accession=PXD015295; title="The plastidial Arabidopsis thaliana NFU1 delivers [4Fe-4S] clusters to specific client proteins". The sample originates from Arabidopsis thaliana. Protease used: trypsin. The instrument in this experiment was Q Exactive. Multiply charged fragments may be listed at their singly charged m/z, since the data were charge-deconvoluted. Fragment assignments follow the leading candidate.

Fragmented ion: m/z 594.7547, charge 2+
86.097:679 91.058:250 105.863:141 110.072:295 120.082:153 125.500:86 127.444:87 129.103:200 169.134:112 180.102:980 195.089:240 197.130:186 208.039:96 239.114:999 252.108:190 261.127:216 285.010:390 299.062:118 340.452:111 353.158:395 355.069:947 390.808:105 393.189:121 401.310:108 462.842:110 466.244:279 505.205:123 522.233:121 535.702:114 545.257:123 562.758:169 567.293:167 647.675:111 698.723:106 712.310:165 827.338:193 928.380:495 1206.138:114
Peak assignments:
712.310,y6+
827.338,y7+
928.380,y8+
261.127,b2+
129.103,y1-H2O+
197.130,b2-CH4SO+
562.758,precursor-CH4SO++
86.097,immonium L/I
120.082,immonium F
Suggested sequence: LM[Oxidation]TDGFNSC[Carbamidomethyl]K
How sure: 0.90
Modifications: oxidation on M2 and carbamidomethylation on C9; Calculated mass: 1187.4951 Da; Backbone bonds with an ion: 3 of 9; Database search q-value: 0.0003; From protein: Glutamate--glyoxylate aminotransferase 1 (GGAT1, Q9LR30); Species: Arabidopsis thaliana; Order not shown by the fragments: L1-M2, G5-K10